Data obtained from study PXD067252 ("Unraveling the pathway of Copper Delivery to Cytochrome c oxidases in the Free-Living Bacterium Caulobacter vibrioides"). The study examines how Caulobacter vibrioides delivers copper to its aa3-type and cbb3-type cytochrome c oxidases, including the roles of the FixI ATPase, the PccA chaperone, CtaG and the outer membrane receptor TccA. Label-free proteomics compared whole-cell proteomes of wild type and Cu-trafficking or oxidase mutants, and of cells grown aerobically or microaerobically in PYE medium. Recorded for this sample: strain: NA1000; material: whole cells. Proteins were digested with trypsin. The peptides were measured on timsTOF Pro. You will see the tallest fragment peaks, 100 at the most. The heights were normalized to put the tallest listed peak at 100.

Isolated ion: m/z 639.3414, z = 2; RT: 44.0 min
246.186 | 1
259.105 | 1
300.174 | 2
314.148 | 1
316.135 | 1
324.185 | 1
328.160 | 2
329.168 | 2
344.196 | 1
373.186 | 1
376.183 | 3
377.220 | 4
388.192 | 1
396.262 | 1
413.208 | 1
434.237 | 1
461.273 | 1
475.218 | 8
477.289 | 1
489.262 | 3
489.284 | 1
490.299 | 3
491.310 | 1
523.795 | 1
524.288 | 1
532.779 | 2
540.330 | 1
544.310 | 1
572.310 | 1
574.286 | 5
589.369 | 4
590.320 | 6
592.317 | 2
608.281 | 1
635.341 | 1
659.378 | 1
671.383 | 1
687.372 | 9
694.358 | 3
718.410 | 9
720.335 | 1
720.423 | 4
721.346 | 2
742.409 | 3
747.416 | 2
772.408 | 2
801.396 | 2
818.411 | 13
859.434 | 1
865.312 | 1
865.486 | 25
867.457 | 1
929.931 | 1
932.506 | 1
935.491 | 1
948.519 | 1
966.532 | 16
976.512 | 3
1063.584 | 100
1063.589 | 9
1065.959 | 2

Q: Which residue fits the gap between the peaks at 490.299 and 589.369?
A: The gap is 99.070, which matches valine (V), residue mass 99.068.

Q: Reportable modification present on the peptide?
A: No modifications to list.

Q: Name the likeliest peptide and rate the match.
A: DVPTFEVLMVK
Assignment confidence: 99%

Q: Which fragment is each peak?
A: 377.220 is y3; 490.299 is y4; 589.369 is y5; 718.410 is y6; 865.486 is y7; 966.532 is y8; 1063.584 is y9; 413.208 is b4; 948.519 is y8-H2O; 376.183 is int FEV; 475.218 is int PTFE; 574.286 is int PTFEV; 687.372 is int PTFEVL